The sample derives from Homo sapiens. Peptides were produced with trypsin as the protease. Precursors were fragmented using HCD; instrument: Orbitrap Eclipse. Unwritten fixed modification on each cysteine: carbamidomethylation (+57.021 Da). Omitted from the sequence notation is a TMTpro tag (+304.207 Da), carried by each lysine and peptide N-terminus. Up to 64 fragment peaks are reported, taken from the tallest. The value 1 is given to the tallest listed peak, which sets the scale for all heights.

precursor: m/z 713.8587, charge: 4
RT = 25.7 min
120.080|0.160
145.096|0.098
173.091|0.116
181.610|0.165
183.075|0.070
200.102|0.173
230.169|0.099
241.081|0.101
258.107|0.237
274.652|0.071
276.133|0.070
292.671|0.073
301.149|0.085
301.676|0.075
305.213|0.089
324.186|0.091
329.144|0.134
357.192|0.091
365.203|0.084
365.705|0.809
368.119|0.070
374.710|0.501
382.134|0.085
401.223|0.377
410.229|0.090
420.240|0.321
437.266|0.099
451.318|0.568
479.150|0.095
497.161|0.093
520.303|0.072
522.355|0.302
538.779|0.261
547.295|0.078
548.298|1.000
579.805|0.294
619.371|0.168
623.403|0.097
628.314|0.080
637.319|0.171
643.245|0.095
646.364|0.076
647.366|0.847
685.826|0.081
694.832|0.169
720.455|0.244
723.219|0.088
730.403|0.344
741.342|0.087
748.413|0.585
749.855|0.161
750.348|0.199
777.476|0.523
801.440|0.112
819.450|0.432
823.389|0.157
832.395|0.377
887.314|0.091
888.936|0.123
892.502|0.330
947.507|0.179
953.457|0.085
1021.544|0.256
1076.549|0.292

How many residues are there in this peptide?
Length: 20 residues.

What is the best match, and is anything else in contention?
DQVTAQEIFQDN[Deamidated]HEDGPTAK (98%)

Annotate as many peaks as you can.
immonium F at 120.08; int. TA-CO at 145.10; int. TA at 173.09; int. AQ at 200.10; int. QE at 258.11; int. FQ at 276.13; int. TAQ at 301.15; intact tag at 305.21; int. AQE at 329.14; int. DN[Deamidated]H at 368.12; int. N[Deamidated]HE at 382.13; b1 at 420.24; y1 at 451.32; int. DN[Deamidated]HE at 497.16; a2 at 520.30; y2 at 522.36; b2 at 548.30; y8²⁺ at 579.81; a3 at 619.37; y3 at 623.40; y9-H2O²⁺ at 628.31; y9²⁺ at 637.32; b3 at 647.37; y10-H2O²⁺ at 685.83; y10²⁺ at 694.83; y4 at 720.46; b4-H2O at 730.40; b4 at 748.41; y11-H2O²⁺ at 749.86; y11-NH3²⁺ at 750.35; y5 at 777.48; b5-H2O at 801.44; b5 at 819.45; y12-H2O²⁺ at 823.39; y12²⁺ at 832.40; y13²⁺ at 888.94; y6 at 892.50; b6 at 947.51; y14²⁺ at 953.46; y7 at 1021.54; b7 at 1076.55

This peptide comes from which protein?
X-ray repair cross-complementing protein 5 (XRCC5, P13010), residues 546 to 565.

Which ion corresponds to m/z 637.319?
The peak at m/z 637.319 is y9²⁺: the last 9 residues (NHEDGPTAK), charge 2+.

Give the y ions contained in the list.
y1, y2, y3, y4, y5, y6, y7, y8, y9, y10, y12, y13 and y14.